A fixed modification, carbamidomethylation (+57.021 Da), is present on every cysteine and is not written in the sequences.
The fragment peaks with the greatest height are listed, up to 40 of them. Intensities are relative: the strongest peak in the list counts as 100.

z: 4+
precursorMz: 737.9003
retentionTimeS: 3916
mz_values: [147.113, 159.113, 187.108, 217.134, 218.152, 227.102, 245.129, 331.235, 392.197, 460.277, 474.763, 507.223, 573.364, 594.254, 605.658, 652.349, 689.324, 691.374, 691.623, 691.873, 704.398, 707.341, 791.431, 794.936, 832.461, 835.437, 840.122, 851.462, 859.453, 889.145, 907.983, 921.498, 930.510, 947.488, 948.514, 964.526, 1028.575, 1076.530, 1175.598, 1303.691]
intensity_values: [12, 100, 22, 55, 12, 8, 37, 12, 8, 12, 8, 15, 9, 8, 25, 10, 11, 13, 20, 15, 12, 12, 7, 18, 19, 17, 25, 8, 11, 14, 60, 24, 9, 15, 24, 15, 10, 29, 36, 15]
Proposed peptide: SVPFFDSLKLPETALKVEDCVIELAK
Estimated confidence: very strong
Molecular formula: C135H218N30O41S
Monoisotopic mass: 2947.5616 Da
Intensity explained: 88%
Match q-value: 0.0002
Stretches of unproven order: S1-V2, F5-L8, T13-L15, C20-V21
Peak annotations:
- y1, 147.113
- a2, 159.113
- b2, 187.108
- internal PF-CO, 217.134
- y2, 218.152
- internal PE, 227.102
- internal PF, 245.129
- y3, 331.235
- internal PFF, 392.197
- y4, 460.277
- internal PFFD, 507.223
- y5, 573.364
- internal PFFDS, 594.254
- y16+++, 605.658
- y11++, 652.349
- y24++++, 691.374
- y24++++ isotope, 691.623
- y24++++ 2nd isotope, 691.873
- internal PFFDSL, 707.341
- y14++, 794.936
- y7, 832.461
- y22+++, 840.122
- y15++, 859.453
- y23+++, 889.145
- y16++, 907.983
- y24+++, 921.498
- y8, 947.488
- y17++, 964.526
- y18++, 1028.575
- y9, 1076.530
- y10, 1175.598
- y11, 1303.691

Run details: Sample origin: Arabidopsis thaliana. Recorded for this sample: strain: Columbia-0; material: germinating seeds; genotype: wild type; extract: total protein, chloroform/methanol precipitation, tryptic digest. Proteolytic enzyme: trypsin. Instrument: Q Exactive HF; fragmentation: HCD.